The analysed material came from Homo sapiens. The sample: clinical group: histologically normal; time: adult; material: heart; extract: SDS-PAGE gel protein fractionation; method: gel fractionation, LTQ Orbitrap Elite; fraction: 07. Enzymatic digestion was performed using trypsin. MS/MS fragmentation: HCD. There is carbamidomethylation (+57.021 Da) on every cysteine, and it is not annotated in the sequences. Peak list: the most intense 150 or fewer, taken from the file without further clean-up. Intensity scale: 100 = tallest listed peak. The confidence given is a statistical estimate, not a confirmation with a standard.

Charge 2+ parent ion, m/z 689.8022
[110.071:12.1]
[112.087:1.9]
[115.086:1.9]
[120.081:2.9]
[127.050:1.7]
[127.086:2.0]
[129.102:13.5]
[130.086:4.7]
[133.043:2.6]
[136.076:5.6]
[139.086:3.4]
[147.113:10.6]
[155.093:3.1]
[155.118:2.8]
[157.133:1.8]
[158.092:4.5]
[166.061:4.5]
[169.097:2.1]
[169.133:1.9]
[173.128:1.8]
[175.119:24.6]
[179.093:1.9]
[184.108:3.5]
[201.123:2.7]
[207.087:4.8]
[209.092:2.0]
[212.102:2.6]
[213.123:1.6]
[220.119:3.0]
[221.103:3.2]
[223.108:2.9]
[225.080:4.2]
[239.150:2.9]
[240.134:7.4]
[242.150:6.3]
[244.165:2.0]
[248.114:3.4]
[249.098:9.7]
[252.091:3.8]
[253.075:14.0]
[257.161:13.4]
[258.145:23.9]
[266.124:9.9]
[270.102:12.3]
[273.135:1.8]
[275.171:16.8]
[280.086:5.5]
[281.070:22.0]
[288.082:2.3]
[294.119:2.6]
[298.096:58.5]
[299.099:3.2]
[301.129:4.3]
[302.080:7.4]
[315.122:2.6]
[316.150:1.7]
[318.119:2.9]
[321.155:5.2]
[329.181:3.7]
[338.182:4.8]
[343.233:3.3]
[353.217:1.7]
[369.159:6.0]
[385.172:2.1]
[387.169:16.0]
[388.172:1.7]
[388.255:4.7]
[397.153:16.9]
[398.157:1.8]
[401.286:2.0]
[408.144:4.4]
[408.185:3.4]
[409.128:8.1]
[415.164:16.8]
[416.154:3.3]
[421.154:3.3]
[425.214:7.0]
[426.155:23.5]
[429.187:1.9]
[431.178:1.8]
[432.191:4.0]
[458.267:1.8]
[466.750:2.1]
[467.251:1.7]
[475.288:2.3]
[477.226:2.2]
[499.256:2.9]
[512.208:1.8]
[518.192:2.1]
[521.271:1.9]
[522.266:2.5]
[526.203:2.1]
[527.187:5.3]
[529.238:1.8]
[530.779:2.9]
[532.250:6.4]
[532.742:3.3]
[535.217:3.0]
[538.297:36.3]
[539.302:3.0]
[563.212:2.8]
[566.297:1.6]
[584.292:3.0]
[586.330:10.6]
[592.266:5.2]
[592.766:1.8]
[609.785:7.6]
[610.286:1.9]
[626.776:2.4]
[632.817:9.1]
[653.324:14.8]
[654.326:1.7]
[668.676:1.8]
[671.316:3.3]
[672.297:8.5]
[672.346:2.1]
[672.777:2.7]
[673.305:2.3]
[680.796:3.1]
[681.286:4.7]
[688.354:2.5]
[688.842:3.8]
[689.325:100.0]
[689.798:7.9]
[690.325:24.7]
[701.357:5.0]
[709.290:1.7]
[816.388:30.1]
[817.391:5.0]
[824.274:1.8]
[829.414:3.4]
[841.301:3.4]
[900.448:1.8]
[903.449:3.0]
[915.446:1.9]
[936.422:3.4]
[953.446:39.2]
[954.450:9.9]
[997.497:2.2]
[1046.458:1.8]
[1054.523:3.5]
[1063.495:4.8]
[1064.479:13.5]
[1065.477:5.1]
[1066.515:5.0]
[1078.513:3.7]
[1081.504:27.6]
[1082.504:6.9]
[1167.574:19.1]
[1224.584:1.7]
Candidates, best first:
  CHQHYDLSYR (confidence 0.99)
Mods: only the fixed ones | Molecular formula: C59H83N19O18S | Precursor error: +1.0 ppm | Measured neutral mass: 1377.590 Da
Marked peaks:
298.096: b(2)
953.446: y(7)
538.297: y(4)
816.388: y(6)
1081.504: y(8)
175.119: y(1)
426.155: b(3)
653.324: y(5)
1064.479: y(8)-NH3
270.102: a(2)
110.071: imm. H
954.450: y(7)+i
266.124: int(HQ)
409.128: b(3)-NH3
689.798: precursor^2
609.785: y(9)^2
425.214: y(3)
1082.504: y(8)+i
532.250: y(8)-H2O^2
136.076: imm. Y
280.086: b(2)-H2O
321.155: y(2)-NH3
1065.477: y(8)-NH3+i
817.391: y(6)+i
1063.495: y(8)-H2O
338.182: y(2)
681.286: precursor-NH3^2
158.092: y(1)-NH3
408.144: b(3)-H2O
301.129: int(HY)
936.422: y(7)-NH3
841.301: b(6)
408.185: y(3)-NH3
532.742: y(8)-NH3^2
416.154: int(HYD)
421.154: b(6)^2
299.099: b(2)+i
680.796: precursor-H2O^2
539.302: y(4)+i
535.217: a(4)
563.212: b(4)
201.123: int(LS)
133.043: a(1)
477.226: y(7)^2
610.286: y(9)^2+i
429.187: int(QHY)
521.271: y(4)-NH3
112.087: imm. R-NH3
824.274: b(6)-NH3
512.208: b(8)-H2O^2
529.238: int(HYDL)
273.135: int(HY-CO)
173.128: int(LS-CO)
654.326: y(5)+i
316.150: int(DLS)